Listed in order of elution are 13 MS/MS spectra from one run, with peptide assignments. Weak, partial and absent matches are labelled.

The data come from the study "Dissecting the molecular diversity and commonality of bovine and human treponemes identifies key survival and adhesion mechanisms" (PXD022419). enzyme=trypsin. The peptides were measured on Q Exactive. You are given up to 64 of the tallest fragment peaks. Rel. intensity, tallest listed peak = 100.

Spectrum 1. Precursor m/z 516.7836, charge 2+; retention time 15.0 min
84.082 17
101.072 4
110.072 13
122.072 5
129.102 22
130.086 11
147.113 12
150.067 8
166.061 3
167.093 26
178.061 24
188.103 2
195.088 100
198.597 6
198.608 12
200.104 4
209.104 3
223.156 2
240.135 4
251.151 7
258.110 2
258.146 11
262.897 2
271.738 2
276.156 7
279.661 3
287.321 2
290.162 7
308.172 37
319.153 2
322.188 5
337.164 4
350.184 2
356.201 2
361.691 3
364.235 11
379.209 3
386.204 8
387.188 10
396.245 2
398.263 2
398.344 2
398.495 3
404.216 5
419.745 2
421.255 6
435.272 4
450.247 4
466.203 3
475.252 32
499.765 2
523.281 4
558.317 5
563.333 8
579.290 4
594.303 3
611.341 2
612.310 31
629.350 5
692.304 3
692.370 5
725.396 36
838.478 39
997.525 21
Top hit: GHLLHAQEK, near certain, 99%
PTMs: none | Formula: C45H73N15O13 | Calculated mass: 1031.5512 Da | Explained intensity: 79% | Neutral mass: 1031.553 Da
Fragment ions: 195.088 (b2); 838.478 (y7); 308.172 (b3); 725.396 (y6); 475.252 (y4); 612.310 (y5); 167.093 (a2); 129.102 (y1-H2O); 84.082 (imm. K-NH3); 110.072 (imm. H); 147.113 (y1); 258.146 (y2-H2O); 130.086 (y1-NH3); 364.235 (internal-HLL); 387.188 (y3-NH3); 386.204 (y3-H2O); 251.151 (internal-HL); 290.162 (b3-H2O); 276.156 (y2); 421.255 (b4); 404.216 (y3); 629.350 (b6); 322.188 (internal-LHA); 558.317 (b5); 450.247 (internal-LHAQ); 101.072 (imm. Q); 200.104 (internal-AQ); 337.164 (internal-HAQ); 435.272 (internal-LLHA); 379.209 (b7 2+); 594.303 (y5-H2O); 209.104 (internal-HA); 279.661 (b5 2+); 466.203 (internal-HAQE); 223.156 (internal-HL-CO); 419.745 (y7 2+); 611.341 (b6-H2O); 258.110 (internal-QE)

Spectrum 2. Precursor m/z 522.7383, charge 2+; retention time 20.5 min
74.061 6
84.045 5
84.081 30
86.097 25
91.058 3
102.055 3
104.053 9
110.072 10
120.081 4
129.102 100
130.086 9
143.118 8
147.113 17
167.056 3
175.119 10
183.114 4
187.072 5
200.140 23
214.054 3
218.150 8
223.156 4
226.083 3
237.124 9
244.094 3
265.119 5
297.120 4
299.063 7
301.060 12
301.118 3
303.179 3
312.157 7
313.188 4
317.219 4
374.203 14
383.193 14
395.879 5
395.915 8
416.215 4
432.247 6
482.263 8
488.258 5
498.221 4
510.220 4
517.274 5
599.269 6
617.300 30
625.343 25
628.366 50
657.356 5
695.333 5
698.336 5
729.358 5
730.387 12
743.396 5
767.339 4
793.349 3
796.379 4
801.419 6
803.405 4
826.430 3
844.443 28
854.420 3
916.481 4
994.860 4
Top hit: TM[Oxidation]TFSQDAK, very likely, 90%
PTMs: oxidation on M2 | Formula: C43H69N11O17S | Calculated mass: 1043.4594 Da | Explained intensity: 31% | Neutral mass: 1043.462 Da
Fragment ions: 129.102 (y1-H2O); 84.081 (imm. K-NH3); 147.113 (y1); 104.053 (imm. M); 130.086 (y1-NH3); 218.150 (y2); 74.061 (a1); 695.333 (y6); 84.045 (imm. Q-NH3); 796.379 (y7); 120.081 (imm. F)
Probable co-eluting peptide: AKTDPVDAVK, 2+, precursor 522.29. Ions: 200.140 (b2); 317.219 (y3); 416.215 (b4); 432.247 (y4); 628.366 (y6); 743.396 (y7); 844.443 (y8)

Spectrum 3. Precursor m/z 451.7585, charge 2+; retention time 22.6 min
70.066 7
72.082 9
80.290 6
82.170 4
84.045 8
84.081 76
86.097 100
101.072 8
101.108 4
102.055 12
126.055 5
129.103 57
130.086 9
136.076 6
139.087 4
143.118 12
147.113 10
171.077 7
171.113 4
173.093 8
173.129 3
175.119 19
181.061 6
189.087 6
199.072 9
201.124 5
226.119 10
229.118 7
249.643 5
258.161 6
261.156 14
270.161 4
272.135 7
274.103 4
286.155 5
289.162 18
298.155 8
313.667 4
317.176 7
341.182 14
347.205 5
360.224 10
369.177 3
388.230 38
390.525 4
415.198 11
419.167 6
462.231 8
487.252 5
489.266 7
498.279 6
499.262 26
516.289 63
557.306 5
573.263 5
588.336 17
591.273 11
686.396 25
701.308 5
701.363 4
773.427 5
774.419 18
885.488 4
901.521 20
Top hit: KWVEVNK, very likely, 90%
PTMs: none | Formula: C42H67N11O11 | Calculated mass: 901.5022 Da | Explained intensity: 32% | Neutral mass: 901.502 Da
Fragment ions: 84.081 (imm. K-NH3); 129.103 (y1-H2O); 774.419 (y6); 588.336 (y5); 261.156 (y2); 102.055 (imm. E); 360.224 (y3); 147.113 (y1); 130.086 (y1-NH3); 72.082 (imm. V); 84.045 (imm. E-H2O); 298.155 (b2-NH3); 489.266 (y4); 286.155 (y5-NH3 2+); 101.108 (a1)
Probable co-eluting peptide: ESGLQVNR, 2+, precursor 451.74. Ions: 175.119 (y1); 274.103 (b3); 289.162 (y2); 388.230 (y3); 516.289 (y4); 686.396 (y6); 773.427 (y7)

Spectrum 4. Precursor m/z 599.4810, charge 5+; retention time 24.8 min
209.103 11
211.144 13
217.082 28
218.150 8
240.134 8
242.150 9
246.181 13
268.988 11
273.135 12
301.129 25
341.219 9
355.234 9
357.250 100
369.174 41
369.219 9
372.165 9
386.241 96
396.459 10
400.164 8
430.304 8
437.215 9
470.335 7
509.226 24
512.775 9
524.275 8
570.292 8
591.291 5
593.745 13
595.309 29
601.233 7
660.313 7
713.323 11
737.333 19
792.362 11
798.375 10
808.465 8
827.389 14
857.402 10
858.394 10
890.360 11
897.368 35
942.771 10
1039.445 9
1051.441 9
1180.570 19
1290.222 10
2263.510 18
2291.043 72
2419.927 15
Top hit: SEPTTSVSDENHQKQDADTDAHTIPAAK, very likely, 90%
PTMs: none | Formula: C122H193N37O51 | Calculated mass: 2992.3646 Da | Explained intensity: 19% | Neutral mass: 2992.369 Da
Fragment ions: 386.241 (y4); 217.082 (b2); 512.775 (y10 2+); 369.219 (y7 2+); 218.150 (y2); 808.465 (y8); 570.292 (y11 2+)

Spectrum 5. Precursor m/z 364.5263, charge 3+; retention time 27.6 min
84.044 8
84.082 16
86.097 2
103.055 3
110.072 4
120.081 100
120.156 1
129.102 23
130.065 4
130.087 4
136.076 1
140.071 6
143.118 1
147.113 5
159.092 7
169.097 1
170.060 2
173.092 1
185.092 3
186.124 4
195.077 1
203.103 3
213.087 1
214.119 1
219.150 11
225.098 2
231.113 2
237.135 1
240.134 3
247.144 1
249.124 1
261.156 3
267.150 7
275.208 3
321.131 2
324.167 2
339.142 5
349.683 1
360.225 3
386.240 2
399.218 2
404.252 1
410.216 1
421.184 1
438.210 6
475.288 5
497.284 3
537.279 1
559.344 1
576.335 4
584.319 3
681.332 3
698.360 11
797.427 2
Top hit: FFVNSHVNK, near certain, 99%
PTMs: none | Formula: C51H74N14O13 | Calculated mass: 1090.5560 Da | Explained intensity: 76% | Neutral mass: 1090.557 Da
Fragment ions: 120.081 (imm. F); 129.102 (y1-H2O); 84.082 (imm. K-NH3); 219.150 (internal-FV-CO); 698.360 (y6); 267.150 (a2); 438.210 (internal-VNSH); 339.142 (internal-NSH); 147.113 (y1); 110.072 (imm. H); 186.124 (internal-VN-CO); 130.087 (y1-NH3); 497.284 (y4); 681.332 (y6-NH3); 584.319 (y5); 261.156 (y2); 360.225 (y3); 324.167 (internal-SHV); 321.131 (internal-NSH-H2O); 797.427 (y7); 225.098 (internal-SH); 399.218 (y7 2+); 214.119 (internal-VN); 349.683 (y6 2+); 247.144 (internal-FV); 237.135 (internal-HV)

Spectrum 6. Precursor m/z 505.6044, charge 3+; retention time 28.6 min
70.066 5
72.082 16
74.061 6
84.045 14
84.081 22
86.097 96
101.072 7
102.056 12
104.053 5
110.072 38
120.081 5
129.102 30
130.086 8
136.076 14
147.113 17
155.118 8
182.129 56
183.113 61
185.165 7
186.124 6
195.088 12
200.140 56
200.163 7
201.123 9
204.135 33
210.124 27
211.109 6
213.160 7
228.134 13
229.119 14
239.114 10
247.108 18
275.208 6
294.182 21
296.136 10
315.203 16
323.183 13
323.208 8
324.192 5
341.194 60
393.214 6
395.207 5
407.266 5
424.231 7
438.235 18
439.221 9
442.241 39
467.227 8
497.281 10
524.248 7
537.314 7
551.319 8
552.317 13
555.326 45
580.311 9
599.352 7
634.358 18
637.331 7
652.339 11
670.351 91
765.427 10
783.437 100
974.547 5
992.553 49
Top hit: TGHVVYTSAGNLPAK, very likely, 90%
PTMs: none | Formula: C67H107N19O21 | Calculated mass: 1513.7889 Da | Explained intensity: 35% | Neutral mass: 1513.791 Da
Fragment ions: 86.097 (imm. L/I); 670.351 (y13-NH3 2+); 200.140 (y2-H2O); 110.072 (imm. H); 129.102 (y1-H2O); 84.081 (imm. K-NH3); 147.113 (y1); 315.203 (y3); 72.082 (imm. V); 136.076 (imm. Y); 296.136 (b3); 201.123 (y2-NH3); 130.086 (y1-NH3); 599.352 (y6); 74.061 (y1 2+); 395.207 (b4); 70.066 (imm. P)
Probable co-eluting peptide: QVLDLTHGK, 2+, precursor 505.79. Ions: 204.135 (y2); 228.134 (b2); 341.194 (y3); 442.241 (y4); 555.326 (y5); 783.437 (y7)

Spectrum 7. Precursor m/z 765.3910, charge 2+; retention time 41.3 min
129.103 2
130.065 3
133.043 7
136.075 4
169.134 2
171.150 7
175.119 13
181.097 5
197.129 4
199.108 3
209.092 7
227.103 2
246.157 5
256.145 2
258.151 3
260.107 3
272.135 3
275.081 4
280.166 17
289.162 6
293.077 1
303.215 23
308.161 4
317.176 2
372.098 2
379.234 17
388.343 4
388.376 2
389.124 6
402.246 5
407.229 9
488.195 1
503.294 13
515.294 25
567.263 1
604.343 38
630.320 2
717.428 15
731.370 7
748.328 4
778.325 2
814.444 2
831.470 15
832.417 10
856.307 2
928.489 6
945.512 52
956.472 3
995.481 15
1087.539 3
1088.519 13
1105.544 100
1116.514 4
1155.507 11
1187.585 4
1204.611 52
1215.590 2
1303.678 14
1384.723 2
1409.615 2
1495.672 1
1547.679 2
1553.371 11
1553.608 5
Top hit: EPVVC[Carbamidomethyl]NNITTLNR, near certain, 99%
PTMs: carbamidomethylation on C5 | Formula: C63H108N20O22S | Calculated mass: 1528.7668 Da | Explained intensity: 66% | Neutral mass: 1528.767 Da
Fragment ions: 1105.544 (y9); 945.512 (y8); 1204.611 (y10); 604.343 (y5); 717.428 (y6); 831.470 (y7); 1303.678 (y11); 503.294 (y4); 1088.519 (y9-NH3); 175.119 (y1); 407.229 (b4-H2O); 209.092 (b2-H2O); 133.043 (imm. C(cam)); 928.489 (y8-NH3); 289.162 (y2); 389.124 (internal-C[Carbamidomethyl]NN); 402.246 (y3); 308.161 (b3-H2O); 1187.585 (y10-NH3); 197.129 (internal-PV); 275.081 (internal-C[Carbamidomethyl]N); 199.108 (a2); 272.135 (y2-NH3); 260.107 (internal-VC[Carbamidomethyl]); 1087.539 (y9-H2O); 169.134 (internal-PV-CO); 227.103 (b2); 814.444 (y7-NH3); 488.195 (internal-VC[Carbamidomethyl]NN); 567.263 (b5-H2O)

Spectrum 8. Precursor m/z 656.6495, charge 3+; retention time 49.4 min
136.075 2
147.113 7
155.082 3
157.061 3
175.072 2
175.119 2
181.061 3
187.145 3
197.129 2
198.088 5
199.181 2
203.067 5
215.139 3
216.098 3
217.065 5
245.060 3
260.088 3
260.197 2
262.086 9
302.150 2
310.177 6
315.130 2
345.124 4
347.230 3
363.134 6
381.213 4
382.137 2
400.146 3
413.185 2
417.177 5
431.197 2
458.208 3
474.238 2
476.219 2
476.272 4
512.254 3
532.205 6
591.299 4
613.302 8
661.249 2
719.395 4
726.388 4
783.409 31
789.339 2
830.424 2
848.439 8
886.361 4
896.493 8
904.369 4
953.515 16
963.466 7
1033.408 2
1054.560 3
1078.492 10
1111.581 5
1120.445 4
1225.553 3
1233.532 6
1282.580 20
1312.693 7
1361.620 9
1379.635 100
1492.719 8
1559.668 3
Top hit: M[Oxidation]NTIIPGFDDEKDESLK, near certain, 99%
PTMs: oxidation on M1 | Formula: C84H134N20O32S | Calculated mass: 1966.9194 Da | Explained intensity: 62% | Neutral mass: 1966.927 Da
Fragment ions: 1379.635 (y12); 1282.580 (y11); 1078.492 (y9); 262.086 (b2); 1361.620 (y12-H2O); 848.439 (y7); 1492.719 (y13); 147.113 (y1); 963.466 (y8); 532.205 (internal-PGFDD); 363.134 (b3); 417.177 (internal-PGFD); 198.088 (b2-CH4SO); 719.395 (y6); 345.124 (b3-H2O); 476.272 (y4); 591.299 (y5); 215.139 (internal-TI); 245.060 (b2-NH3); 347.230 (y3); 187.145 (internal-TI-CO); 1225.553 (y10); 458.208 (b4-H2O); 155.082 (internal-PG); 216.098 (internal-NT); 830.424 (y7-H2O); 260.197 (y2); 661.249 (internal-PGFDDE); 302.150 (internal-PGF); 197.129 (internal-TI-H2O); 476.219 (b4)
Probable co-eluting peptide: SDGTGLGLTMAYK, 2+, precursor 657.32. Ions: 203.067 (b2); 260.088 (b3); 310.177 (y2); 381.213 (y3); 512.254 (y4); 613.302 (y5); 726.388 (y6); 783.409 (y7); 896.493 (y8); 953.515 (y9); 1054.560 (y10); 1111.581 (y11)

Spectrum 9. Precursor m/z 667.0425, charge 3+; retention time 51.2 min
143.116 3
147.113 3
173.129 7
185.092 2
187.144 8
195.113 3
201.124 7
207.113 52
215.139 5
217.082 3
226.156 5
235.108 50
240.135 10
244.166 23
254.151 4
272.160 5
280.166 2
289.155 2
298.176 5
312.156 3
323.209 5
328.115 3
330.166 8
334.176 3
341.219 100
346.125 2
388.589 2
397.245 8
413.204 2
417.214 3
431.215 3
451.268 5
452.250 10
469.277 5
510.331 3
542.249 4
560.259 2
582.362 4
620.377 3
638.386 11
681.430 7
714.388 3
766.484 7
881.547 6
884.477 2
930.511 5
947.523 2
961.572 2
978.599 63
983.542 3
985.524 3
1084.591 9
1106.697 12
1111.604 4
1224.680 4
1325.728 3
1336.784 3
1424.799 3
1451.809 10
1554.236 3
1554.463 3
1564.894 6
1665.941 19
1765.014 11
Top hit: YAVTLDTEKPSIVIQPPK, near certain, 99%
PTMs: none | Formula: C92H151N21O28 | Calculated mass: 1998.1037 Da | Explained intensity: 86% | Neutral mass: 1998.106 Da
Fragment ions: 341.219 (y3); 978.599 (y9); 207.113 (a2); 235.108 (b2); 244.166 (y2); 1665.941 (y15); 1106.697 (y10); 638.386 (internal-PSIVIQ); 1765.014 (y16); 452.250 (y4-NH3); 1451.809 (y13); 187.144 (internal-TL-CO); 397.245 (internal-PSIV); 330.166 (internal-TLD); 681.430 (y6); 201.124 (internal-VT); 173.129 (internal-VT-CO); 1564.894 (y14); 881.547 (y8); 323.209 (y3-H2O); 469.277 (y4); 226.156 (y2-H2O); 298.176 (internal-PSI); 215.139 (internal-TL); 451.268 (y4-H2O); 272.160 (internal-AVT); 582.362 (y5); 254.151 (internal-AVT-H2O); 334.176 (b3); 328.115 (internal-DTE-H2O); 147.113 (y1); 510.331 (internal-PSIVI); 195.113 (internal-PP); 312.156 (internal-TLD-H2O); 431.215 (internal-TLDT); 417.214 (b4-H2O); 217.082 (internal-DT); 1336.784 (y12); 185.092 (internal-PS); 961.572 (y9-NH3); 346.125 (internal-DTE); 280.166 (internal-PSI-H2O)

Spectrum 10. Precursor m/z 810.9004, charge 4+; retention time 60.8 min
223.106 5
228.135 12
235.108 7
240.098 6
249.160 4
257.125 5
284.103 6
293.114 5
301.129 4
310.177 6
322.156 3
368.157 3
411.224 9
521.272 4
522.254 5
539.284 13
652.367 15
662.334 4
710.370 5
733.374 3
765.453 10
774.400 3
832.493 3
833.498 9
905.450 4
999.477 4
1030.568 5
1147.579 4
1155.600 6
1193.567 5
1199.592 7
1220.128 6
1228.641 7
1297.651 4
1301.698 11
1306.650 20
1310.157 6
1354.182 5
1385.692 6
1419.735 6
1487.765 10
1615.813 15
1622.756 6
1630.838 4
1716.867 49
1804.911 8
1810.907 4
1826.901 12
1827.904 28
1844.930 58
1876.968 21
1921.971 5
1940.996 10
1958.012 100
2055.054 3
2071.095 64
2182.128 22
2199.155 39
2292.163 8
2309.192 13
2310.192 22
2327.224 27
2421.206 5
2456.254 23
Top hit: AYWNSYEQQLLQTQADRDQHLIQTYK, near certain, 99%
PTMs: none | Formula: C144H214N40O46 | Calculated mass: 3239.5636 Da | Explained intensity: 76% | Neutral mass: 3239.572 Da
Fragment ions: 1958.012 (y16); 2071.095 (y17); 1844.930 (y15); 1716.867 (y14); 2199.155 (y18); 1827.904 (y15-NH3); 2327.224 (y19); 2456.254 (y20); 2310.192 (y19-NH3); 2182.128 (y18-NH3); 1615.813 (y13); 652.367 (y5); 2309.192 (y19-H2O); 539.284 (y4); 1826.901 (y15-H2O); 1301.698 (y10); 1940.996 (y16-NH3); 765.453 (y6); 1487.765 (y12); 411.224 (y3); 235.108 (b2); 1228.641 (y20 2+); 1220.128 (y20-NH3 2+); 310.177 (y2); 1310.157 (y21 2+); 1155.600 (y19-NH3 2+); 293.114 (internal-YE); 257.125 (internal-QQ); 1030.568 (y8); 522.254 (y4-NH3); 301.129 (internal-WN); 521.272 (y4-H2O)

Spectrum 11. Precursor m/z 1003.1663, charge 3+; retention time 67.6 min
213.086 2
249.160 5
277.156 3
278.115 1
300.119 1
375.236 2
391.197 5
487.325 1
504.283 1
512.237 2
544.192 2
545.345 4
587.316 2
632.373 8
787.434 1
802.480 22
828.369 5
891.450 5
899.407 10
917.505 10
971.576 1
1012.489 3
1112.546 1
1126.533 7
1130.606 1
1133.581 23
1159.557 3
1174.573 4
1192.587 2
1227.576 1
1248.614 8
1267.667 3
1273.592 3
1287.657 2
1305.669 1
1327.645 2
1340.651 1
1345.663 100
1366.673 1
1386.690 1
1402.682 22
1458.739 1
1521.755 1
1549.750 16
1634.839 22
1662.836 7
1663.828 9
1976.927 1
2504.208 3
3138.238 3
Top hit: LYNLAC[Carbamidomethyl]RPGEIDFIPDSEDGISGIVTR, near certain, 99%
PTMs: carbamidomethylation on C6 | Formula: C131H207N35O44S | Calculated mass: 3006.4757 Da | Explained intensity: 85% | Neutral mass: 3006.477 Da
Fragment ions: 1345.663 (y13); 1133.581 (y11); 802.480 (y8); 1402.682 (b12); 1634.839 (a14); 1549.750 (b13); 917.505 (y9); 1663.828 (b14 isotope); 632.373 (y6); 1248.614 (y12); 1662.836 (b14); 249.160 (a2); 391.197 (b3); 891.450 (b7); 1174.573 (b10); 545.345 (y5); 2504.208 (y23); 277.156 (b2); 375.236 (y3); 512.237 (internal-PGEID); 1287.657 (b11); 213.086 (internal-PD); 1327.645 (y13-H2O); 544.192 (internal-PDSED); 1366.673 (b25 2+); 1458.739 (y14); 300.119 (internal-PDS); 278.115 (internal-YN); 504.283 (b4); 1521.755 (a13)

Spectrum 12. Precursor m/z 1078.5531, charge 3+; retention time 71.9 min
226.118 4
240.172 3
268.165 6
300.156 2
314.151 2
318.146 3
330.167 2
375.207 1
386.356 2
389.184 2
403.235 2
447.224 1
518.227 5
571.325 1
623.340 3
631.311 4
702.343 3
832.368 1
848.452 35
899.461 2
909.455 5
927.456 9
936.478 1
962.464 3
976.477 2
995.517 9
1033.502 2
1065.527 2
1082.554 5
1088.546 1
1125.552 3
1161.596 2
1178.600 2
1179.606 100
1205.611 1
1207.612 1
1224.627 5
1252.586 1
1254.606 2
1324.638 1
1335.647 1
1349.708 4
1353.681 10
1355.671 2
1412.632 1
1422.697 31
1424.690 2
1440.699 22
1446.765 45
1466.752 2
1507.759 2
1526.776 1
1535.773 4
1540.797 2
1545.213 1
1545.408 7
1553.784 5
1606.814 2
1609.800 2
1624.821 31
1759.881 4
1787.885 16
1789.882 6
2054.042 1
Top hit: VAEFLETHPTVESIAYPGLPSFPQYELAK, near certain, 99%
PTMs: none | Formula: C152H225N33O45 | Calculated mass: 3232.6332 Da | Explained intensity: 86% | Neutral mass: 3232.637 Da
Fragment ions: 1179.606 (y10); 1446.765 (y13); 848.452 (y7); 1624.821 (b15); 1422.697 (b13-H2O); 1440.699 (b13); 1787.885 (b16); 1353.681 (b12); 927.456 (b8); 995.517 (y8); 268.165 (internal-PGL); 518.227 (internal-PQYE); 909.455 (b8-H2O); 1553.784 (b14); 1224.627 (b11); 1082.554 (y9); 1759.881 (a16); 1535.773 (b14-H2O); 1349.708 (y12); 631.311 (internal-PQYEL); 226.118 (internal-PQ); 1125.552 (b10); 623.340 (y5); 702.343 (internal-PQYELA); 318.146 (internal-YPG); 389.184 (internal-PQY); 300.156 (b3); 899.461 (a8); 1065.527 (y9-NH3); 330.167 (internal-TVE); 1161.596 (y10-H2O); 1606.814 (b15-H2O); 1335.647 (b12-H2O); 447.224 (b4)

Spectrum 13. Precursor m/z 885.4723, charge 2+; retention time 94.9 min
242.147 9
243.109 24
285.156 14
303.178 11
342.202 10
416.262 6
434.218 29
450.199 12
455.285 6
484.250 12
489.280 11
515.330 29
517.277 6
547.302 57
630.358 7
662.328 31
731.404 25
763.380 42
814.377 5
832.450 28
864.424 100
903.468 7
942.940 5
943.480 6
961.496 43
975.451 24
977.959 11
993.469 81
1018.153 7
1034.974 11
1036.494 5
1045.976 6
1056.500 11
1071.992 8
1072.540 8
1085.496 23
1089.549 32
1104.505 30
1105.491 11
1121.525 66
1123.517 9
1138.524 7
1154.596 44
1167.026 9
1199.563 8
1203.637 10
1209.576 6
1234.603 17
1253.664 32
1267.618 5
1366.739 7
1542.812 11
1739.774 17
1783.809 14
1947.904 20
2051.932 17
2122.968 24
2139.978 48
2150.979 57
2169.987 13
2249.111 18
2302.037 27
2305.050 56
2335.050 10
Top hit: AAFNLVSDLLTYIDSK, toss-up, 60%
Neutral mass: 1768.930 Da
Fragment ions: 1154.596 (y10); 1253.664 (y11); 489.280 (a5); 1366.739 (y12); 517.277 (b5)